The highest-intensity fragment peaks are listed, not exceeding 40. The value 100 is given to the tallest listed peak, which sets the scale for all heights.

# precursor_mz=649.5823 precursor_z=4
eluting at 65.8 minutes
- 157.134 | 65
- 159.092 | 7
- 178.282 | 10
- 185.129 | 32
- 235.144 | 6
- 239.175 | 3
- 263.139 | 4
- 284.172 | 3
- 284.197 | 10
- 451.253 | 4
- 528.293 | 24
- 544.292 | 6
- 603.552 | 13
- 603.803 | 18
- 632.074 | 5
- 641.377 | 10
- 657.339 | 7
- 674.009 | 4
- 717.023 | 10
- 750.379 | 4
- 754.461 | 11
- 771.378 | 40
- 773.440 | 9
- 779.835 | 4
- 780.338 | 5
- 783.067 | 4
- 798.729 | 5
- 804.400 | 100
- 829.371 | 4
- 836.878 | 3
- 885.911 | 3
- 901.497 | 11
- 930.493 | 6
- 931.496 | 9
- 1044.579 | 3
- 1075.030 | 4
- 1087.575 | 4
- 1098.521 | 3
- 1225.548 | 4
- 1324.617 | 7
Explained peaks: 284.172: y2+; 528.293: y4+; 641.377: y5+; 754.461: y6+; 901.497: y7+; 451.253: y7++; 1087.575: y8+; 544.292: y8++; 657.339: y10++; 674.009: y17+++; 1075.030: y18++; 717.023: y18+++; 771.378: y19+++; 804.400: y20+++; 603.552: y20++++; 185.129: b2+; 284.197: b3+; 157.134: a2+; 235.144: int VY-CO; 263.139: int VY; 159.092: immonium W; 603.803: y20++++ M+1
Top hit: AIVYENGPHVTTPEWM(ox)LLPFHK - 99%
Formula: C122H179N29O32S
Calculated monoisotopic mass: 2594.2992 Da
Error: +0.4 ppm
Matched intensity: 82%
Cleavages seen: 11 of 21
Protein: Aerobic glycerol-3-phosphate dehydrogenase (glpD, P18158)
Location: 91-112
Organism: Bacillus subtilis
Measured neutral mass: 2594.300 Da
Order taken from the database: A1-I2, N6-T12, P13-E14, P19-F20, H21-K22

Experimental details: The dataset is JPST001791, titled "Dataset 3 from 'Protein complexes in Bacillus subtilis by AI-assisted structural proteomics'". Species of origin: Bacillus subtilis subsp. subtilis str. 168. Digestion enzyme: trypsin. Acquisition instrument: Orbitrap Fusion Lumos.